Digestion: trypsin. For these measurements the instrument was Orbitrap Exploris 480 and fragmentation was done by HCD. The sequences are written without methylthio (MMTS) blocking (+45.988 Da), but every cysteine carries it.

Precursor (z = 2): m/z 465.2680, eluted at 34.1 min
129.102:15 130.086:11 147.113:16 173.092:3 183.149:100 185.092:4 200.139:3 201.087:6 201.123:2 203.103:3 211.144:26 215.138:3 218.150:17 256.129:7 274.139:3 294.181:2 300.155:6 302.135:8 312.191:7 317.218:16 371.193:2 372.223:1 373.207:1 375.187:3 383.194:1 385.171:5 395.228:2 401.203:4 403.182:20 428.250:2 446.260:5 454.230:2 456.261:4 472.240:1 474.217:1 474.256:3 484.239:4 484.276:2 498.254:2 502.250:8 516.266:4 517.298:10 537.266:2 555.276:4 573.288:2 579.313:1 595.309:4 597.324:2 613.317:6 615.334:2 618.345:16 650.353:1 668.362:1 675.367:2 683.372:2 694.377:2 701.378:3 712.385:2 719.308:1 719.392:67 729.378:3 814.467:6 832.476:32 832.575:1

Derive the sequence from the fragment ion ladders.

Precursor m/z 465.2680 at 2+ works out to 928.521 Da neutral mass.

y series (read from the C-terminus; start 19.018, water plus a proton):
y1 147.113: +128.095 = K
y2 218.150: +71.037 = A
y3 317.218: +99.068 = V
y4 446.260: +129.042 = E
y5 517.298: +71.038 = A
y6 618.345: +101.047 = T
y7 719.392: +101.047 = T
y8 832.476: +113.084 = L/I
Intact peptide (MH+) less the final y ion: 97.05 = P

From the N-terminus, the b series, with one proton (1.007) as its origin:
b2 211.144: +210.137 = a gap, perhaps L/I + P
b3 312.191: +101.047 = T
b5 484.276: +172.085 = a gap, perhaps A + T
b6 613.317: +129.041 = E
b7 712.385: +99.068 = V
Beyond the last b ion, up to the whole peptide (MH+, less water): 199.13 = a gap, perhaps A + K

Result: PLTTAEVAK, 928.523 Da (calculated). The ladders do not distinguish L from I.

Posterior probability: 0.99
Explained peaks:
183.149,a_2
719.392,y_7
832.476,y_8
211.144,b_2
403.182,TTAE internal
218.150,y_2
317.218,y_3
618.345,y_6
147.113,y_1
129.102,y_1-H2O
130.086,y_1-NH3
517.298,y_5
302.135,TAE internal
312.191,b_3
256.129,TTA-H2O internal
300.155,AEV internal
201.087,AE internal
613.317,b_6
814.467,y_8-H2O
446.260,y_4
456.261,prec-H2O^2+
401.203,TAEV internal
595.309,b_6-H2O
185.092,TT-H2O internal
173.092,TA internal
203.103,TT internal
701.378,y_7-H2O
215.138,LT internal
200.139,y_2-H2O
274.139,TTA internal
395.228,b_4-H2O
694.377,b_7-H2O
201.123,y_2-NH3
428.250,y_4-H2O
371.193,AEVA internal
484.276,b_5
294.181,b_3-H2O
712.385,b_7